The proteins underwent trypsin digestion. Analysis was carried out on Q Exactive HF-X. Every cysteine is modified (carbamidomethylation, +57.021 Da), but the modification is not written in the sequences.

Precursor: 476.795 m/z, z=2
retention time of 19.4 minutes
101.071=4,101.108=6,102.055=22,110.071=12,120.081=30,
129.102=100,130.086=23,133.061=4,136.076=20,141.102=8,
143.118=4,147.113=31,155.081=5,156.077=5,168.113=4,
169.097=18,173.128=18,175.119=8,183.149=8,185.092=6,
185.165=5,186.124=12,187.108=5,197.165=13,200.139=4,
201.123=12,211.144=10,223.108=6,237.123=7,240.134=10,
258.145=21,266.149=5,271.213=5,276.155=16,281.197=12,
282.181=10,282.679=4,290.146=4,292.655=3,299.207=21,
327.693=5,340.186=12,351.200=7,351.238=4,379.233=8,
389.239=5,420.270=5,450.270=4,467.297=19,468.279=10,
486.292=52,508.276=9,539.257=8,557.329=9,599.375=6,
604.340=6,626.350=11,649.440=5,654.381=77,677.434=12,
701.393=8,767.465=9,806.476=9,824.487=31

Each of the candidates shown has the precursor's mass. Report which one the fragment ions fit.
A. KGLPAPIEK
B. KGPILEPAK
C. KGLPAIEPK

Answer A: KGLPAPIEK. Matches (b and y ions) = 15 for A, 6 for B and 11 for C.

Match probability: 99%
Ion assignments: y(1) 147.113, y(2) 276.155, y(3) 389.239, y(4) 486.292, y(5) 557.329, y(6) 654.381, y(6)^2+ 327.693, y(7) 767.465, y(8) 824.487, b(2) 186.124, b(3) 299.207, b(5) 467.297, b(6)^2+ 282.679, b(7) 677.434, b(8) 806.476, y(1)-18 129.102, y(1)-17 130.086, y(2)-18 258.145, b(2)-18 168.113, b(2)-17 169.097, b(3)-18 281.197, b(3)-17 282.181, b(4)-17 379.233, b(5)-17 450.270, a(1) 101.108, a(3) 271.213, a(7) 649.440, prec-17^2+ 468.279, internal-LP-28 183.149, internal-LP 211.144, internal-PAP 266.149, internal-PIE 340.186, internal-PAPIE 508.276, imm(E) 102.055